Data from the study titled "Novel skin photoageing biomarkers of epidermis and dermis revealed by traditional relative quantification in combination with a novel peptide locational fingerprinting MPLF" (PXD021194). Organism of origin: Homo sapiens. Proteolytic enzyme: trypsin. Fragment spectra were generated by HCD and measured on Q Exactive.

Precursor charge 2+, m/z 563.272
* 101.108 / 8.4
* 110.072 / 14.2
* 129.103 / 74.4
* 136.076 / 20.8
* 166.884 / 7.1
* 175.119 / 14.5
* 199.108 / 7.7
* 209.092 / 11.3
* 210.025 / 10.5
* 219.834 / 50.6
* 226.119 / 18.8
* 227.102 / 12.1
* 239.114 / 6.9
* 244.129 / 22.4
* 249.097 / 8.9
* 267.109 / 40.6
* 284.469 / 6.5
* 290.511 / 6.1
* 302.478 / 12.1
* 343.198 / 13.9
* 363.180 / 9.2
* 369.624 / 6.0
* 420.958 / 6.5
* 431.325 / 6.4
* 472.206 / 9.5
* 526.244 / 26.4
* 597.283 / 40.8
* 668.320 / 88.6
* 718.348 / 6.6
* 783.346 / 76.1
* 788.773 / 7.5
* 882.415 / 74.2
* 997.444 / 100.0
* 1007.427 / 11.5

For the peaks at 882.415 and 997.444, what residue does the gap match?
Gap: 115.029 | Match: aspartate (D) | Residue mass: 115.027

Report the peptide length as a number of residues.
A total of 10 residues.

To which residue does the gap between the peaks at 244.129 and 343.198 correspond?
Taking the difference yields 99.069, in agreement with valine (V), residue mass 99.068.

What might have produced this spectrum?
1. KDVDAAYMGR, probability 0.99

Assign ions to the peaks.
y1 = 175.119, y3 = 363.180, y4 = 526.244, y5 = 597.283, y6 = 668.320, y7 = 783.346, y8 = 882.415, y9 = 997.444, b2 = 244.129, b3 = 343.198, b2-H2O = 226.119, b2-NH3 = 227.102, a1 = 101.108, imm Y = 136.076

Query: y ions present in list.
y1, y3, y4, y5, y6, y7, y8 and y9.

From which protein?
Keratin, type II cytoskeletal 79 (KRT79, Q5XKE5), residues 253 to 262.

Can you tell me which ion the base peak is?
m/z 997.444, ion y9, the last 9 residues (DVDAAYMGR), charge 1+.